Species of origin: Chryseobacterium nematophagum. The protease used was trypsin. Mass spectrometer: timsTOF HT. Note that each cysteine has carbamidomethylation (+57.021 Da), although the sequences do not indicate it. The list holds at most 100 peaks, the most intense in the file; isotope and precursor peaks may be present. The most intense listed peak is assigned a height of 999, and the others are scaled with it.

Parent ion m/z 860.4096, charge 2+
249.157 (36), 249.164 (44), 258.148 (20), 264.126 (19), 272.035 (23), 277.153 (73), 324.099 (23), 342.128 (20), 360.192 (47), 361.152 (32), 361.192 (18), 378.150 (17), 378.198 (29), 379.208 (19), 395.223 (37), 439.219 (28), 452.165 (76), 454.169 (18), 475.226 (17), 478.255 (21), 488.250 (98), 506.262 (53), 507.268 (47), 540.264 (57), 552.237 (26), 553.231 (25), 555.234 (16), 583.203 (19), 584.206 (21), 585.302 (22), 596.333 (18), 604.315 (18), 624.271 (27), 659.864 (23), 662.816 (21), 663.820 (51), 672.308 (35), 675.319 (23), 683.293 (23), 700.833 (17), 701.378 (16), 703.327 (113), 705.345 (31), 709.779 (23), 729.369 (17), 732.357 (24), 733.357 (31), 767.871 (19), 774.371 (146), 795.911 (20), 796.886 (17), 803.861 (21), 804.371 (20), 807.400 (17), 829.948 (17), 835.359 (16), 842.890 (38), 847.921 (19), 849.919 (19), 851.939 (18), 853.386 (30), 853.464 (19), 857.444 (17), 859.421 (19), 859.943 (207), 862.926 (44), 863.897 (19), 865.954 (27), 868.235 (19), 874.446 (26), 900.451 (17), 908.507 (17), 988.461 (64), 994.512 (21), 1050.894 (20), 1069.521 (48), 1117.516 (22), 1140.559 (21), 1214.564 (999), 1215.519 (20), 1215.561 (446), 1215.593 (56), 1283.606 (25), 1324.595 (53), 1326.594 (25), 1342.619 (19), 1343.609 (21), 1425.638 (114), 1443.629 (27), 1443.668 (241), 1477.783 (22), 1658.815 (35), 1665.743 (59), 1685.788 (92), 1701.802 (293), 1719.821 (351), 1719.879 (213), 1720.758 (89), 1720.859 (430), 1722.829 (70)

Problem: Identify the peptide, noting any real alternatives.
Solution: LYTQPEDVAYTYEK - secure

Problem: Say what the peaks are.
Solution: [(249.157, "a2+"), (258.148, "y2-H2O+"), (277.153, "b2+"), (342.128, "internal-PED"), (360.192, "b3-H2O+"), (378.198, "b3+"), (439.219, "y3+"), (488.250, "b4-H2O+"), (506.262, "b4+"), (540.264, "y4+"), (585.302, "b5-H2O+"), (662.816, "y11-H2O++"), (703.327, "y5+"), (732.357, "b6+"), (774.371, "y6+"), (803.861, "y13++"), (988.461, "y8+"), (1117.516, "y9+"), (1214.564, "y10+"), (1215.561, "y10+ isotope"), (1324.595, "y11-H2O+"), (1342.619, "y11+"), (1425.638, "y12-H2O+"), (1443.668, "y12+"), (1719.821, "precursor+")]

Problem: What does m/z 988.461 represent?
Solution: Ion y8+ is the peak at m/z 988.461: the last 8 residues (DVAYTYEK), charge 1+.

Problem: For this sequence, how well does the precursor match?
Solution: The error is +0.4 ppm relative to the theoretical m/z of 860.4092.